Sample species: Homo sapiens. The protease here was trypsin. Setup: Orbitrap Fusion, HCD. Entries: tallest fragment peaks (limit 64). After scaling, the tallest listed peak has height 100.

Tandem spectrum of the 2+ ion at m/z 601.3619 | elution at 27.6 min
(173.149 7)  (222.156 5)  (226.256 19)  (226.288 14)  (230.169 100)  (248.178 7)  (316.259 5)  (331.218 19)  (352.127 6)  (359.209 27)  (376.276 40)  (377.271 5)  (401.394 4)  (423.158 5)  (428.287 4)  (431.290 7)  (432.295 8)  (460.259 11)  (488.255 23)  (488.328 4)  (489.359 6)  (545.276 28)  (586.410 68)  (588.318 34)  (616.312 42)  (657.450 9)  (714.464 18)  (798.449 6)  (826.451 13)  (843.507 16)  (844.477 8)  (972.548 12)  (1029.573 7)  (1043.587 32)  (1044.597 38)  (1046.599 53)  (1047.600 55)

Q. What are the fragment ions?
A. y(1) (376.276), y(2) (489.359), y(3) (586.410), y(4) (657.450), y(5) (714.464), y(6) (843.507), b(1) (359.209), b(2) (488.255), b(3) (545.276), b(4) (616.312), b(6) (826.451), a(1) (331.218), a(2) (460.259), a(4) (588.318), a(6) (798.449), whole tag (230.169)

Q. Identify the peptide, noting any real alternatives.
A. (+229.16)-EEGAPLK(+229.16)
How sure: 99%

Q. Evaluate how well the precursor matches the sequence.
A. The theoretical m/z is 601.3633, which gives an error of -2.3 ppm.

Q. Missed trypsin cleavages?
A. No missed cleavages.